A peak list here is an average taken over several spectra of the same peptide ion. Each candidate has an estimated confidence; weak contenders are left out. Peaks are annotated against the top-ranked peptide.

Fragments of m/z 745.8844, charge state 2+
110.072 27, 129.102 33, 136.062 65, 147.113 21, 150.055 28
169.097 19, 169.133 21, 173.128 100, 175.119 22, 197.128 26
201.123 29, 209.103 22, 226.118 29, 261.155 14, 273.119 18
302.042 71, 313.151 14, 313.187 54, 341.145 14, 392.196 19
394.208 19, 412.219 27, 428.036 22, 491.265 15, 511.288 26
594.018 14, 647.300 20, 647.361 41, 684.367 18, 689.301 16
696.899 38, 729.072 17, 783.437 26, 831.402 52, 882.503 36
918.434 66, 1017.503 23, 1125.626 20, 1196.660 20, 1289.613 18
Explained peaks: 313.187 -> y3-98, 647.361 -> y14-98(2+), 696.899 -> parent-98(2+), 882.503 -> y9-98, 129.102 -> y1-18, 226.118 -> int. PAG, 412.219 -> b5, 197.128 -> b2, 783.437 -> y8-98, 511.288 -> b6, 147.113 -> y1, 169.133 -> a2, 1125.626 -> y12-98, 1196.660 -> y13-98, 394.208 -> b5-18, 684.367 -> y7-98, 313.151 -> int. PAGS
Assignment: VPAGSVVVSGNLPS[Phospho]K
Posterior probability: 75%
Alternative assignments: VPAGSVVVS[Phospho]GNLPSK 20%
Species: Escherichia coli

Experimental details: Source organism: Escherichia coli. Fragment ions were generated by HCD.